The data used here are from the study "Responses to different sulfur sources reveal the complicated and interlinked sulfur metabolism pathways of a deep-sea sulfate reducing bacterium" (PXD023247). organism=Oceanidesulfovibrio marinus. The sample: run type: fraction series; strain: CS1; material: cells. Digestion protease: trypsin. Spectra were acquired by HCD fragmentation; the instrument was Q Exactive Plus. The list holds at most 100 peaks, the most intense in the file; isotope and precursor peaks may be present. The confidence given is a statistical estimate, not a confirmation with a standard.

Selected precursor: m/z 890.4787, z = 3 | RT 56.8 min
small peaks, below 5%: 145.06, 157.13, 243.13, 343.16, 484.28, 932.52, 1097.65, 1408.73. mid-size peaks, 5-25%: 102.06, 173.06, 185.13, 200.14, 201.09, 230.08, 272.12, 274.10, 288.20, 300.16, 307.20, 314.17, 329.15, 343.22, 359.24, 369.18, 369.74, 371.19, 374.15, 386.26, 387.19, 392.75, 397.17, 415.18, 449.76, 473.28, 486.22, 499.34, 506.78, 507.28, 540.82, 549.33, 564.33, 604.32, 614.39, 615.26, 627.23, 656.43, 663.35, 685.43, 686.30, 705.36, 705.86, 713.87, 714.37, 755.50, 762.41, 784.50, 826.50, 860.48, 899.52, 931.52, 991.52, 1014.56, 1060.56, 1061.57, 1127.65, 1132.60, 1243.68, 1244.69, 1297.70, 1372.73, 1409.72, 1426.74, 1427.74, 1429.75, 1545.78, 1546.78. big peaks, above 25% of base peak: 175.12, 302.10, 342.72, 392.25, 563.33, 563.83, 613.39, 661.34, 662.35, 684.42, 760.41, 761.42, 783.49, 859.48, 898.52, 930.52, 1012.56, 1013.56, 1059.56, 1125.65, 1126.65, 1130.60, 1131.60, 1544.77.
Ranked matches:
* [TMT6plex]-GVLNAVDNIN[Deamidated]GEIAEAVVGMNAIR (confidence 0.99)
Chemical formula: C111[13C]4H194N31[15N]O38S
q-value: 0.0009
Protein: Enolase (eno, A0A6P1ZJP1)
Taxon: Oceanidesulfovibrio marinus
Identified fragments: 102.06 imm. E; 145.06 internal N[Deamidated]G-CO; 157.13 internal IA-CO; 173.06 internal N[Deamidated]G; 175.12 y1; 185.13 internal IA; 201.09 internal AE; 230.08 internal DN; 243.13 internal EI; 272.12 internal AEA; 288.20 y2; 300.16 internal GEI; 302.10 internal N[Deamidated]GE; 314.17 internal EIA; 329.15 internal VDN; 343.16 internal DNI; 359.24 y3; 371.19 internal GEIA; 374.15 internal GMNA; 386.26 b2; 415.18 internal IN[Deamidated]GE; 473.28 y4; 499.34 b3; 604.32 y5; 613.39 b4; 614.39 b4 iso1; 656.43 a5; 661.34 y6; 662.35 y6 iso1; 663.35 y6 iso2; 684.42 b5; 685.43 b5 iso1; 755.50 a6; 760.41 y7; 761.42 y7 iso1; 783.49 b6; 784.50 b6 iso1; 859.48 y8; 860.48 y8 iso1; 898.52 b7; 899.52 b7 iso1; 930.52 y9; 931.52 y9 iso1; 932.52 y9 iso2; 1012.56 b8; 1013.56 b8 iso1; 1014.56 b8 iso2; 1059.56 y10; 1060.56 y10 iso1; 1061.57 y10 iso2; 1097.65 a9; 1125.65 b9; 1126.65 b9 iso1; 1127.65 b9 iso2; 1130.60 y11; 1131.60 y11 iso1; 1132.60 y11 iso2; 1243.68 y12; 1244.69 y12 iso1; 1297.70 b11; 1372.73 y13; 1408.73 b12-H2O; 1409.72 b12-NH3; 1426.74 b12; 1427.74 b12 iso1; 1429.75 y14; 1544.77 y15; 1545.78 y15 iso1; 1546.78 y15 iso2